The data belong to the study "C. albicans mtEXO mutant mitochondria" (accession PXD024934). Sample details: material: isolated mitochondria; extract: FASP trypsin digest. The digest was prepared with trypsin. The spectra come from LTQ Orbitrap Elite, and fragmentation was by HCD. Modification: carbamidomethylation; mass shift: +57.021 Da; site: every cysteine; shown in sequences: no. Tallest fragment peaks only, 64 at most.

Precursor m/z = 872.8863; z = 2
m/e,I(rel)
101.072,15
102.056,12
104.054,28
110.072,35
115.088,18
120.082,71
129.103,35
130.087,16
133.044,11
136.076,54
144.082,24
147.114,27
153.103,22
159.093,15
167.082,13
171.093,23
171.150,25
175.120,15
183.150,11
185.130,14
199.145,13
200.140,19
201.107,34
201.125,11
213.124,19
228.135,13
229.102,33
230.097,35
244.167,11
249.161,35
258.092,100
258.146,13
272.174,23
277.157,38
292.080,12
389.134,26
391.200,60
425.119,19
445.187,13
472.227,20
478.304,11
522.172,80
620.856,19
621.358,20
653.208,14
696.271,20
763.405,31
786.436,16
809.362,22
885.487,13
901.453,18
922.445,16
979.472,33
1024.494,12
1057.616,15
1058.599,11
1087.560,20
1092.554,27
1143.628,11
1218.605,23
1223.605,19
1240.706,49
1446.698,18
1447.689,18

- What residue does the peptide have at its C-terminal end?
  Aspartate (D)

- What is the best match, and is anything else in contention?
  #1 GEGHWEILGIMPCMD (prob. 99%)

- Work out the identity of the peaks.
  102.056 [imm. E], 104.054 [imm. M], 110.072 [imm. H], 133.044 [imm. C(cam)], 159.093 [imm. W], 389.134 [internal MPC], 425.119 [y3], 522.172 [y4], 653.208 [y5], 696.271 [b6], 809.362 [b7], 922.445 [b8], 979.472 [b9], 1092.554 [b10], 1223.605 [b11]

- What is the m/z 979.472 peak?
  The signal at m/z 979.472 corresponds to b9, namely the first 9 residues (GEGHWEILG), charge 1+.